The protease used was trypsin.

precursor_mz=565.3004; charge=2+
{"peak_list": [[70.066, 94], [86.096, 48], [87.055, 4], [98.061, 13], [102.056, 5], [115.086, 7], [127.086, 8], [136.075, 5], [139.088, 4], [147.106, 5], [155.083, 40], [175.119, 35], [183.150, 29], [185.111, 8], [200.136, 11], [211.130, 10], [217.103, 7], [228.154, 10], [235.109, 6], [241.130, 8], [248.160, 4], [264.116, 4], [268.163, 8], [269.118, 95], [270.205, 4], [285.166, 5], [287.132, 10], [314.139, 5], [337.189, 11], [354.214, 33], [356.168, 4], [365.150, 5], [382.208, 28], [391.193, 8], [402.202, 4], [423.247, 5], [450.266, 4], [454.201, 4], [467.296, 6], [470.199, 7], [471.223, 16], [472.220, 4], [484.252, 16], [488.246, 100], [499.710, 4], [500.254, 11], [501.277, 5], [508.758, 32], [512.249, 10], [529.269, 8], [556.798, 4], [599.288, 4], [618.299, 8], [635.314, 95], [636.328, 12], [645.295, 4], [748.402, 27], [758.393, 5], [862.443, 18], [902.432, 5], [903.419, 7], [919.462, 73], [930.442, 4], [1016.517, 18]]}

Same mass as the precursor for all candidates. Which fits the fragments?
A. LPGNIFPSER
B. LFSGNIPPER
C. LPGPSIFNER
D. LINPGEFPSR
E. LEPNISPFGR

LPGNIFPSER, option A. b and y ions that find a matching peak: 11 for A, 3 for B, 6 for C, 5 for D and 3 for E.

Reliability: very high, 99%
Ion assignments:
- 488.25: y4
- 635.31: y5
- 70.07: P immonium
- 919.46: y8
- 86.10: L/I immonium
- 155.08: PG internal
- 175.12: y1
- 354.21: a4
- 508.76: y9²⁺
- 183.15: a2
- 382.21: b4
- 748.40: y6
- 1016.52: y9
- 862.44: y7
- 471.22: y4-NH3
- 636.33: y5 13C
- 500.25: y9-NH3²⁺
- 287.13: y2-NH3
- 391.19: y3
- 268.16: b3
- 127.09: PG-CO internal
- 529.27: PGNIF internal
- 102.06: E immonium
- 314.14: PSE internal
- 902.43: y8-NH3
- 556.80: prec-NH3²⁺
- 87.06: N immonium
- 472.22: y4-NH3 13C